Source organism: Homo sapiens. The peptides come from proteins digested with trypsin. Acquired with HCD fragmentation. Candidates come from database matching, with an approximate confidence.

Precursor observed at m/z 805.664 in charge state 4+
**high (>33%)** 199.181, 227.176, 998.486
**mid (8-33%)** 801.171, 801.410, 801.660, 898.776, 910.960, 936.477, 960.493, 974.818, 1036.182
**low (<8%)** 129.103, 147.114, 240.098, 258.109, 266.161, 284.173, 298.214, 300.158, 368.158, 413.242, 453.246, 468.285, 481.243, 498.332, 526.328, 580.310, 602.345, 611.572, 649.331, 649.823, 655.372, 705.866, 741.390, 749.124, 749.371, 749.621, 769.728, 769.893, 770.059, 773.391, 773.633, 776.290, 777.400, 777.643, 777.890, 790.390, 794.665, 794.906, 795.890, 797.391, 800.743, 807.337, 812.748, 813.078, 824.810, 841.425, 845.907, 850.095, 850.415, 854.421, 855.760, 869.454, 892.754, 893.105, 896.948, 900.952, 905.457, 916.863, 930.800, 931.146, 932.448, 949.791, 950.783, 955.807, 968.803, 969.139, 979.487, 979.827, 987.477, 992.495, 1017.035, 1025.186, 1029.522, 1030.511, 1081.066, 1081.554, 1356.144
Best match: ILADLEEENRNLQAEYDRLKQQHEHK
Assignment confidence: firm, 99%
Lower-ranked matches: n/a
Mods: none; Formula: C137H219N43O47; From protein: Dystrophin (DMD, P11532); Species: Homo sapiens; Measured neutral mass: 3218.627 Da
Fragment matches:
129.103 y1-H2O
147.114 y1
199.181 a2
227.176 b2
266.161 y2-H2O
284.173 y2
298.214 b3
300.158 int LAD
413.242 b4
498.332 a5
526.328 b5
602.345 y9²⁺
649.331 b11²⁺
655.372 b6
705.866 b12²⁺
741.390 y11²⁺
749.124 y24⁴⁺
749.371 y24⁴⁺ M+1
749.621 y24⁴⁺ M+2
769.728 y18³⁺
769.893 b13²⁺
770.059 y18³⁺ M+1
797.391 y12-NH3²⁺
801.171 p-H2O⁴⁺
801.410 p-NH3⁴⁺
801.660 p-NH3⁴⁺ M+1
812.748 y19³⁺
813.078 y19³⁺ M+1
841.425 y13²⁺
855.760 y20³⁺
896.948 y14-NH3²⁺
898.776 y21³⁺
905.457 y14²⁺
936.477 b23³⁺
974.818 y23³⁺
979.487 b24³⁺
979.827 b24³⁺ M+1
998.486 y24³⁺
1025.186 b25³⁺
1036.182 y25³⁺